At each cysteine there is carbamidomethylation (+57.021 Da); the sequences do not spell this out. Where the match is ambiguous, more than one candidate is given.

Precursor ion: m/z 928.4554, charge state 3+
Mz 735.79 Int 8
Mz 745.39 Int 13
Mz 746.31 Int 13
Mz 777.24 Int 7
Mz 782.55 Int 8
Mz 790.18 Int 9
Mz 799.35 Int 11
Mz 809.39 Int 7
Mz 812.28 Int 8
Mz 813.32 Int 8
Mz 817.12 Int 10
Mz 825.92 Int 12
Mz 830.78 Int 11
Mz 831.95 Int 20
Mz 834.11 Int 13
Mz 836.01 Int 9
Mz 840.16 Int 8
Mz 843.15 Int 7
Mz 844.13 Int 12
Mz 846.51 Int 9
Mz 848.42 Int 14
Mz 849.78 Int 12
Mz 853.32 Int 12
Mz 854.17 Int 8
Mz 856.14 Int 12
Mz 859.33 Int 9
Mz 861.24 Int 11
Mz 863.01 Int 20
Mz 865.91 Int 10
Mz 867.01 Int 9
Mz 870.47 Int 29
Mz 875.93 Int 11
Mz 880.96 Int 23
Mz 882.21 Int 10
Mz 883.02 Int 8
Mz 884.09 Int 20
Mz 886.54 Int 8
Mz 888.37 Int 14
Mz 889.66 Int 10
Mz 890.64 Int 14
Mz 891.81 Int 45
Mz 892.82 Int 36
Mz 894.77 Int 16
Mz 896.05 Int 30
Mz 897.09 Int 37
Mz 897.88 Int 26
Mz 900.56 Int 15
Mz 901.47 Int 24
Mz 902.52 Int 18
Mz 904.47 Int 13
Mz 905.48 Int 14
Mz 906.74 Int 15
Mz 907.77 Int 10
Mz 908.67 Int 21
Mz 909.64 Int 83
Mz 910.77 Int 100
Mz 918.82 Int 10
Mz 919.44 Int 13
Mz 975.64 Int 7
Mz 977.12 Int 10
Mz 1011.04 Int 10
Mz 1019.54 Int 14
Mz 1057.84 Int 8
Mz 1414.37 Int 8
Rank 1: VNDKYELLGTGFTELNENPGAQSASK as its M+1 isotope (long shot)
Ion assignments:
y8 745.39
y9 859.33
y17²⁺ 875.93
y18²⁺ 904.47
b8 975.64
b18²⁺ 1019.54

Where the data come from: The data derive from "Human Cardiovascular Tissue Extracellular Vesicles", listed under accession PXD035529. Sample details: organism: Homo sapiens; material: aortic valve tissue extracellular vesicles. Peptides were generated by digestion with trypsin. The mass spectrometer used was Orbitrap Fusion Lumos, with CID as the fragmentation method. Fragment masses are of low resolution, good to about 0.5 m/z.